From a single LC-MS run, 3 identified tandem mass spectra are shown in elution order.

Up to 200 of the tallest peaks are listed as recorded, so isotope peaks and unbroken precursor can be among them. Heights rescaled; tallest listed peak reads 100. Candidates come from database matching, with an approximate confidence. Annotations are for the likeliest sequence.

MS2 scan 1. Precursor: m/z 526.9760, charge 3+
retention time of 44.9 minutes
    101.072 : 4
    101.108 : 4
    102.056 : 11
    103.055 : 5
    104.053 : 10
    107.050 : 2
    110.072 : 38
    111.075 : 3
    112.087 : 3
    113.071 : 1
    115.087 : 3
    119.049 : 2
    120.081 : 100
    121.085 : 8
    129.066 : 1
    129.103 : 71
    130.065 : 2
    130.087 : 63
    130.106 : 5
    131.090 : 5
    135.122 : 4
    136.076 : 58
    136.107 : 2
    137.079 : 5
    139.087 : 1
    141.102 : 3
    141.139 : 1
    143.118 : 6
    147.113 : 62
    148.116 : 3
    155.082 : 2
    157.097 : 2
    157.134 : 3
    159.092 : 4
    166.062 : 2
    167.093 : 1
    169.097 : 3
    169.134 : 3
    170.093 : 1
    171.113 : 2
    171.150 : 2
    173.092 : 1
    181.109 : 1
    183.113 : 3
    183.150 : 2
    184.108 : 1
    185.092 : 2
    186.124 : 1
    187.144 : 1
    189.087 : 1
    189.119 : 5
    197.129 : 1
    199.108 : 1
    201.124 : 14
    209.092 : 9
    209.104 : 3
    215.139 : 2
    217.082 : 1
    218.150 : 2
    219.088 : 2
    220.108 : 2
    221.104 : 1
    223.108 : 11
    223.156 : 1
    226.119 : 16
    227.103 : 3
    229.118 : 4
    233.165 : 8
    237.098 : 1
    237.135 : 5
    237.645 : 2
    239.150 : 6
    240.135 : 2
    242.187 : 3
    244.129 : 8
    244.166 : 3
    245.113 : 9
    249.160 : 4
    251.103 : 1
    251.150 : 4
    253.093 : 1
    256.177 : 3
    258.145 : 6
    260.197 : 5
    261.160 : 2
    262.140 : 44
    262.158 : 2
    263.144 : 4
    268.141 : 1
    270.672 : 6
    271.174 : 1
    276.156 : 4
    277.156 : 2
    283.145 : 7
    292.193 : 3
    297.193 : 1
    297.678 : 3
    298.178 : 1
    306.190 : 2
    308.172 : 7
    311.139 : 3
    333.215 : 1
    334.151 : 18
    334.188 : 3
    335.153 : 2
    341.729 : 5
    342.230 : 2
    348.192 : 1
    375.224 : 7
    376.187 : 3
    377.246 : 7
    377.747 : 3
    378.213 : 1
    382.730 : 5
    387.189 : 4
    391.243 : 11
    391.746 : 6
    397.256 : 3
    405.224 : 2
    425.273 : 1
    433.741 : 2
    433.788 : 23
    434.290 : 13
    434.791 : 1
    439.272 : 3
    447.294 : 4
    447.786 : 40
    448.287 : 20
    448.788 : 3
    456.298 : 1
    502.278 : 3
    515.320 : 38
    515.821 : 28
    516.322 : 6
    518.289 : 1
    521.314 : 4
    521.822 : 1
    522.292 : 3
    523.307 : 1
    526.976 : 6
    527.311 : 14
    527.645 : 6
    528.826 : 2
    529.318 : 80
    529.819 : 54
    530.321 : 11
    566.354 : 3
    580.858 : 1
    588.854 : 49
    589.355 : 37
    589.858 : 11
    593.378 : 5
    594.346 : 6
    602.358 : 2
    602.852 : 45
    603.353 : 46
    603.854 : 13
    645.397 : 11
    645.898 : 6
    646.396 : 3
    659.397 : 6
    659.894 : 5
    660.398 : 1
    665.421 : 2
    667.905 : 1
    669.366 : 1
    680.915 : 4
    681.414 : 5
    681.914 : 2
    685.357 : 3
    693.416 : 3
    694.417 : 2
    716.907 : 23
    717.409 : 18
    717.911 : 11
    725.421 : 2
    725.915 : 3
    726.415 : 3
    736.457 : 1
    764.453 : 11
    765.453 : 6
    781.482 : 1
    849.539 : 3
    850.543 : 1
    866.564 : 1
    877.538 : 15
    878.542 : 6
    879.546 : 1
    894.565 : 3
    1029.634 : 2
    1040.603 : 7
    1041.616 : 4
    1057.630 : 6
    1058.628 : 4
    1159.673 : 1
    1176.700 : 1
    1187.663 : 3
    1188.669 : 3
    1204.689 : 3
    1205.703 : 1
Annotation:
* 101.072 = immonium Q
* 101.108 = immonium K
* 112.087 = immonium R-NH3
* 120.081 = immonium F
* 121.085 = immonium F M+1
* 129.103 = y1-H2O
* 130.087 = y1-NH3
* 130.106 = y1-H2O M+1
* 131.090 = y1-NH3 M+1
* 136.076 = immonium Y
* 137.079 = immonium Y M+1
* 143.118 = int AV-CO
* 147.113 = y1
* 148.116 = y1 M+1
* 171.113 = int AV
* 184.108 = b3-NH3 2+
* 201.124 = int ID-CO
* 229.118 = int ID
* 233.165 = int FI-CO
* 239.150 = b2-NH3
* 244.129 = y2-H2O
* 245.113 = y2-NH3
* 249.160 = int LY-CO
* 256.177 = b2
* 261.160 = int FI
* 262.140 = y2
* 262.158 = b4-NH3 2+
* 263.144 = y2 M+1
* 270.672 = b4 2+
* 271.174 = b4 2+ M+1
* 277.156 = int LY
* 283.145 = int YF-CO
* 297.678 = b5-NH3 2+
* 298.178 = b5-NH3 2+ M+1
* 306.190 = b5 2+
* 311.139 = int YF
* 348.192 = int ALY
* 375.224 = y3
* 376.187 = int FID
* 382.730 = b7-NH3 2+
* 391.243 = b7 2+
* 391.746 = b7 2+ M+1
* 439.272 = b8-NH3 2+
* 447.786 = b8 2+
* 448.287 = b8 2+ M+1
* 448.788 = b8 2+ M+2
* 522.292 = y4
* 523.307 = b4-NH3
* 526.976 = prec 3+
* 529.318 = b9 2+
* 529.819 = b9 2+ M+1
* 530.321 = b9 2+ M+2
* 594.346 = b5-NH3
* 602.852 = b10 2+
* 603.353 = b10 2+ M+1
* 603.854 = b10 2+ M+2
* 659.397 = b11 2+
* 659.894 = b11 2+ M+1
* 660.398 = b11 2+ M+2
* 685.357 = y5
* 693.416 = b6-NH3
* 694.417 = b6-NH3 M+1
* 716.907 = b12 2+
* 717.409 = b12 2+ M+1
* 717.911 = b12 2+ M+2
* 764.453 = b7-NH3
* 765.453 = b7-NH3 M+1
* 781.482 = b7
* 866.564 = a8
* 877.538 = b8-NH3
* 878.542 = b8-NH3 M+1
* 879.546 = b8-NH3 M+2
* 894.565 = b8
* 1029.634 = a9
* 1040.603 = b9-NH3
* 1057.630 = b9
* 1058.628 = b9 M+1
* 1176.700 = a10
* 1187.663 = b10-NH3
* 1188.669 = b10-NH3 M+1
* 1204.689 = b10
* 1205.703 = b10 M+1
Sequence: VRQRAVALYFIDK 99%
Modifications: none
Formula: C73H119N21O18
Measured neutral mass: 1577.906 Da
Stretches of unproven order: V1-R2, Q3-R4, V6-A7

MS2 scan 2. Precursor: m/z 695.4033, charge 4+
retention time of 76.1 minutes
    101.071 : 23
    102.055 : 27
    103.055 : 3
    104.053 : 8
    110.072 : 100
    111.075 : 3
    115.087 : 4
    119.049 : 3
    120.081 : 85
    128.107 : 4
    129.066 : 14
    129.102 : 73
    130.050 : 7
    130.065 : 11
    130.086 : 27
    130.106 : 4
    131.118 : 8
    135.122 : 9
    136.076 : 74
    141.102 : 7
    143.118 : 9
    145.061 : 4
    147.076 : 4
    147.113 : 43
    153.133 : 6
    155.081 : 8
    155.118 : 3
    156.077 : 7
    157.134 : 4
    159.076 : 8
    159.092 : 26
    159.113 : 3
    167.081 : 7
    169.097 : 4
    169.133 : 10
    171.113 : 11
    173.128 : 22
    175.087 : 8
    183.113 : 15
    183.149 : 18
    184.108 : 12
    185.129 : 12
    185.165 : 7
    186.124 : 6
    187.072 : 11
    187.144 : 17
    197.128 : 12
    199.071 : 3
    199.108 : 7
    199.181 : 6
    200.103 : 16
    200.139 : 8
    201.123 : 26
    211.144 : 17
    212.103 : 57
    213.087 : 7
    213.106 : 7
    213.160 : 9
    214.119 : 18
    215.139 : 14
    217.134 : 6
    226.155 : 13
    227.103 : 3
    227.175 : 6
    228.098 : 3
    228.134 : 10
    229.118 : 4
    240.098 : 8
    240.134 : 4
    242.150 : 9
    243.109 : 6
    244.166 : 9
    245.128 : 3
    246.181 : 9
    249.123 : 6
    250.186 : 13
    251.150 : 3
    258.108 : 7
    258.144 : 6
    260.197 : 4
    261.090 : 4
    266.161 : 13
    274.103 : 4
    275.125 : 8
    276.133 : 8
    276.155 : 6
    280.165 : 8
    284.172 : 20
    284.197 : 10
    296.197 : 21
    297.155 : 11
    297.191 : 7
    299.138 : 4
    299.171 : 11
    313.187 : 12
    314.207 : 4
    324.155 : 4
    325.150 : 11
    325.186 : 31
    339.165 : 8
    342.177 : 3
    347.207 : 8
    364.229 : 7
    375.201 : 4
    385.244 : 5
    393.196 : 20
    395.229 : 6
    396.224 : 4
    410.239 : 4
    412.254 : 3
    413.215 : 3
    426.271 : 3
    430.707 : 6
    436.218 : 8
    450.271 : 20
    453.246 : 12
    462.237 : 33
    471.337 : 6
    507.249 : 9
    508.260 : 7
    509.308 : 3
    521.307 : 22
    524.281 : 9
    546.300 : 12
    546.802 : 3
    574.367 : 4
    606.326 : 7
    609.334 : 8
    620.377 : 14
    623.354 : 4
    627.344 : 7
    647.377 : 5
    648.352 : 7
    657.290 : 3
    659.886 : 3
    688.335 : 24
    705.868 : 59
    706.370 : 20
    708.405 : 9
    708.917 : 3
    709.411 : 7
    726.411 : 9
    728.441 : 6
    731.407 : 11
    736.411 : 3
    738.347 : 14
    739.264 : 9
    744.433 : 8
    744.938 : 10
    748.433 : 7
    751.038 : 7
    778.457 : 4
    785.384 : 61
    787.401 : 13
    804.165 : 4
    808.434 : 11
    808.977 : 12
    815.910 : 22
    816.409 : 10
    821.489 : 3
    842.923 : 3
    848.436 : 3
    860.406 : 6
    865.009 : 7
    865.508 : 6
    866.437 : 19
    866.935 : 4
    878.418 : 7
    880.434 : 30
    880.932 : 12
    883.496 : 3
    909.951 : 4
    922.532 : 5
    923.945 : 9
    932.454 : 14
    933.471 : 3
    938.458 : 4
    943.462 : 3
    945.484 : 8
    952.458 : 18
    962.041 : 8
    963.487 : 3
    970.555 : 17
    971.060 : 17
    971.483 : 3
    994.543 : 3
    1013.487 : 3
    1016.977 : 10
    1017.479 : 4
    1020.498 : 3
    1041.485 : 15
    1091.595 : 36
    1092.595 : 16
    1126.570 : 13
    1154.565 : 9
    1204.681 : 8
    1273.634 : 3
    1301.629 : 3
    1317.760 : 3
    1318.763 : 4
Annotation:
* 101.071 = immonium Q
* 102.055 = immonium E
* 110.072 = immonium H
* 111.075 = immonium H M+1
* 129.102 = y1-H2O
* 130.086 = y1-NH3
* 147.113 = y1
* 173.128 = a2
* 183.113 = b2-H2O
* 201.123 = b2
* 214.119 = int GGV
* 243.109 = int QGG
* 266.161 = y2-H2O
* 284.172 = y2
* 284.197 = int AVL
* 296.197 = b3-H2O
* 299.171 = int QAV
* 313.187 = int IAQ
* 314.207 = b3
* 325.186 = int LPN
* 342.177 = int QGGV
* 385.244 = b4
* 412.254 = int IQAV
* 453.246 = int PNIQ
* 508.260 = y4
* 524.281 = int PNIQA
* 546.300 = y9 2+
* 546.802 = y9 2+ M+1
* 609.334 = b7-H2O
* 623.354 = int PNIQAV
* 627.344 = b7
* 647.377 = y17 3+
* 708.405 = b8-H2O
* 708.917 = y12 2+
* 709.411 = b8-H2O M+1
* 726.411 = b8
* 738.347 = y6
* 744.433 = y13 2+
* 744.938 = y13 2+ M+1
* 821.489 = b9-H2O
* 848.436 = y7-H2O
* 865.009 = y15 2+
* 865.508 = y15 2+ M+1
* 866.437 = y7
* 962.041 = y17-NH3 2+
* 970.555 = y17 2+
* 971.060 = y17 2+ M+1
* 994.543 = y8
* 1091.595 = y9
* 1092.595 = y9 M+1
* 1204.681 = y10
* 1317.760 = y11
* 1318.763 = y11 M+1
Sequence: VTIAQGGVLPNIQAVLLPKKTESHHK 90%
Modifications: none
Formula: C125H212N36O35
Measured neutral mass: 2777.584 Da
Stretches of unproven order: V1-T2, Q5-G7, P10-N11, I12-Q13, T21-E22, S23-H24
Another precursor seems to contribute: MEVQRRPWLVDYGESGEQVAGFVK, charge 4, m/z 695.85; its peaks: y2 246.181, b2 261.090, y4 450.271, y5 521.307, y6 620.377, y7 748.433

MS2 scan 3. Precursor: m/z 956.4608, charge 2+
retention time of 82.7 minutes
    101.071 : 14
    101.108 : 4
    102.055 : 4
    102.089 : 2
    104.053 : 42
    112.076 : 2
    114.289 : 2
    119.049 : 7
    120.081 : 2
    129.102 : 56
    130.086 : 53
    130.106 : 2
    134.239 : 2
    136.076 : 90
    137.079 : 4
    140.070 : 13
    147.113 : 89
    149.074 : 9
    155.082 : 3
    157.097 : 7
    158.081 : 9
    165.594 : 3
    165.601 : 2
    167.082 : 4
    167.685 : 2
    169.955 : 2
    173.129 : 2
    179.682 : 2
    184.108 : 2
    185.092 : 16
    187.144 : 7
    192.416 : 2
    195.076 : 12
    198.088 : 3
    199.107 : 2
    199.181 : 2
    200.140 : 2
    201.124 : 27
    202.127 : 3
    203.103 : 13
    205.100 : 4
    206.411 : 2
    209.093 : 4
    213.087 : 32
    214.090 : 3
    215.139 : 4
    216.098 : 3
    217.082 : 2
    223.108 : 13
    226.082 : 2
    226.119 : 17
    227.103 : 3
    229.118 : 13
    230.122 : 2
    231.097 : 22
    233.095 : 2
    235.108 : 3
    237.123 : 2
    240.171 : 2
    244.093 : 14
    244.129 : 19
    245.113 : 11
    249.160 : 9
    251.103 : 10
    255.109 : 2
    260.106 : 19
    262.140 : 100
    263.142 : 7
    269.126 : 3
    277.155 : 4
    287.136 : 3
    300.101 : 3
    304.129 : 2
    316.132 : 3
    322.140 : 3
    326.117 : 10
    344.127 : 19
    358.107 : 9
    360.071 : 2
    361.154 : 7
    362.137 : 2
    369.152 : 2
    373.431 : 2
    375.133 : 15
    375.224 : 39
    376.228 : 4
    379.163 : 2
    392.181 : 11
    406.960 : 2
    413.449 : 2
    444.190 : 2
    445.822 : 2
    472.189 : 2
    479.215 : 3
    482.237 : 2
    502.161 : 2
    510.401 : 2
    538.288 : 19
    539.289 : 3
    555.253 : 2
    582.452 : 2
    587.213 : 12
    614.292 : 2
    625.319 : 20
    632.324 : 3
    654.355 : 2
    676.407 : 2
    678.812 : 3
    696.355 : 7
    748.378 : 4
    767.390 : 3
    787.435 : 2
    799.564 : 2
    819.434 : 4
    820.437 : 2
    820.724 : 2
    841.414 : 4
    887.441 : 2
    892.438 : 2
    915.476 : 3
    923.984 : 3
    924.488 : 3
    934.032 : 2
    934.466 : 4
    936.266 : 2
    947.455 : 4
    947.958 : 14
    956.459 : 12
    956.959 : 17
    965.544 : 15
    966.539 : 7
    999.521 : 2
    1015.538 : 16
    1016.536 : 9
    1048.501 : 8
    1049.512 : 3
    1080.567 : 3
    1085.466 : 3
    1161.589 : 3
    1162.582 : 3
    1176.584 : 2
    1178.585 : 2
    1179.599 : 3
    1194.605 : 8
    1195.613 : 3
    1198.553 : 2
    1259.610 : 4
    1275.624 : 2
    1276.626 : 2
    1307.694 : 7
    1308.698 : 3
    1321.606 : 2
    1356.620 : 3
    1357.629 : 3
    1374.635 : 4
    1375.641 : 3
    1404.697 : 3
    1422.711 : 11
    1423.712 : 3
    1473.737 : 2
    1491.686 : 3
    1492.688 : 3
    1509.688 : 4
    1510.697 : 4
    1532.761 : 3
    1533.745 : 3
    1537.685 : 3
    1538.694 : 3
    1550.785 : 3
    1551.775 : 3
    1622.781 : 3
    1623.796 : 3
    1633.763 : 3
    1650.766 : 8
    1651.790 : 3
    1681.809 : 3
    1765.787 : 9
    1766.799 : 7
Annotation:
* 101.071 = immonium Q
* 101.108 = immonium K
* 102.055 = a1
* 104.053 = immonium M
* 129.102 = y1-H2O
* 130.086 = y1-NH3
* 130.106 = y1-H2O M+1
* 136.076 = immonium Y
* 137.079 = immonium Y M+1
* 147.113 = y1
* 201.124 = int DL-CO
* 202.127 = int DL-CO M+1
* 203.103 = a2
* 205.100 = int TM-CO
* 213.087 = b2-H2O
* 214.090 = b2-H2O M+1
* 216.098 = int QD-CO
* 223.108 = int SY-CO
* 229.118 = int DL
* 230.122 = int DL M+1
* 231.097 = b2
* 233.095 = int TM
* 244.093 = int QD
* 244.129 = y2-H2O
* 245.113 = y2-NH3
* 249.160 = int YL-CO
* 251.103 = int SY
* 260.106 = int MQ
* 262.140 = y2
* 263.142 = y2 M+1
* 277.155 = int YL
* 304.129 = int ASY-H2O
* 322.140 = int ASY
* 344.127 = b3-H2O
* 361.154 = int TMQ
* 362.137 = b3
* 375.133 = int MQD
* 375.224 = y3
* 376.228 = y3 M+1
* 392.181 = int YLD
* 472.189 = b4-H2O
* 479.215 = int SYLD
* 538.288 = y4
* 539.289 = y4 M+1
* 587.213 = b5-H2O
* 625.319 = y5
* 654.355 = y11 2+
* 678.812 = b12-H2O 2+
* 696.355 = y6
* 767.390 = y13-NH3 2+
* 841.414 = y14 2+
* 947.455 = prec-H2O 2+
* 947.958 = prec-NH3 2+
* 956.459 = prec 2+
* 956.959 = prec 2+ M+1
* 965.544 = y8
* 966.539 = y8 M+1
* 1080.567 = y9
* 1085.466 = b9-H2O
* 1176.584 = y10-H2O
* 1194.605 = y10
* 1195.613 = y10 M+1
* 1198.553 = b10-H2O
* 1307.694 = y11
* 1308.698 = y11 M+1
* 1356.620 = b12-H2O
* 1357.629 = b12-H2O M+1
* 1374.635 = b12
* 1375.641 = b12 M+1
* 1404.697 = y12-H2O
* 1422.711 = y12
* 1423.712 = y12 M+1
* 1532.761 = y13-H2O
* 1533.745 = y13-NH3
* 1537.685 = b13
* 1538.694 = b13 M+1
* 1550.785 = y13
* 1551.775 = y13 M+1
* 1622.781 = a14
* 1623.796 = a14 M+1
* 1633.763 = b14-NH3
* 1650.766 = b14
* 1681.809 = y14
* 1765.787 = b15
* 1766.799 = b15 M+1
Sequence: ETMQDLNDRLASYLDK 99%
Modifications: none
Formula: C80H130N22O30S
Measured neutral mass: 1910.907 Da
Stretches of unproven order: E1-T2, R9-L10

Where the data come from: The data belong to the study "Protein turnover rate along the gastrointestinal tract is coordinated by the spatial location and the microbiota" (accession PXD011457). The specimen is from Mus musculus. Recorded for this sample: fraction: SAX fraction pH 3. Cleavage enzyme: trypsin. The fragmentation method was HCD.